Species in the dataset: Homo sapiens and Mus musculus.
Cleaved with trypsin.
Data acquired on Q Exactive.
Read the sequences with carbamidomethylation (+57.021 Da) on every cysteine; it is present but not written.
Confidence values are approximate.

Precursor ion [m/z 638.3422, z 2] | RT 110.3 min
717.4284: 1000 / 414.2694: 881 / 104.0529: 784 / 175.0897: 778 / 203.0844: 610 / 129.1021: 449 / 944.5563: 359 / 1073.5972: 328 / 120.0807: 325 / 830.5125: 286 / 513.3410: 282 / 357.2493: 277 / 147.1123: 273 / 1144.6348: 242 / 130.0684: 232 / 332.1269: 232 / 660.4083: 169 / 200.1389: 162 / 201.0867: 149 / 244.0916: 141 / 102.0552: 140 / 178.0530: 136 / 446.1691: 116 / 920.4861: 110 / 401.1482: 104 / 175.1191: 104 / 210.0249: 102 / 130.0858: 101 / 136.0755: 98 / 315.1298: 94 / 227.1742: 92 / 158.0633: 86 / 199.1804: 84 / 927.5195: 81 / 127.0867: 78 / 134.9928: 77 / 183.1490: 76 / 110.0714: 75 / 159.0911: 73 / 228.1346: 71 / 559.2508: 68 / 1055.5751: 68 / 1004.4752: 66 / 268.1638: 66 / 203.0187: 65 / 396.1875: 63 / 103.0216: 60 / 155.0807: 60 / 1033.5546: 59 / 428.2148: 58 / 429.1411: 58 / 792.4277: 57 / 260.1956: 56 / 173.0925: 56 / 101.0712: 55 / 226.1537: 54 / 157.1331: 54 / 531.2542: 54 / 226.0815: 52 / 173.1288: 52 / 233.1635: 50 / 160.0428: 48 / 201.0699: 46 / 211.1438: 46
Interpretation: MAENLGFVGPLK
How sure: 0.99
Modifications: none; Chemical formula: C58H94N14O16S; Monoisotopic mass: 1274.6693 Da; Precursor error: +0.4 ppm; Share of listed intensity explained: 80%; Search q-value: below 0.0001; Protein: Succinate--CoA ligase [GDP-forming] subunit beta, mitochondrial (SUCLG2, Q96I99); Species: Homo sapiens; Neutral mass: 1274.670 Da; Residues the ladder does not order: none
Interpreted peaks:
717.4284 y7
414.2694 y4
104.0529 immonium M
175.0897 a2
203.0844 b2
129.1021 y1-H2O
944.5563 y9
1073.5972 y10
120.0807 immonium F
830.5125 y8
513.3410 y5
357.2493 y3
147.1123 y1
1144.6348 y11
332.1269 b3
660.4083 y6
200.1389 internal NL-CO
201.0867 internal AE
244.0916 internal EN
102.0552 immonium E
446.1691 b4
130.0858 y1-NH3
315.1298 internal AEN
927.5195 y9-NH3
127.0867 internal GP-CO
183.1490 internal PL-CO
228.1346 internal NL
559.2508 b5
268.1638 internal GPL
155.0807 internal GP
428.2148 internal AENL
429.1411 b4-NH3
260.1956 y2
173.0925 internal AE-CO
226.0815 internal EN-H2O
211.1438 internal PL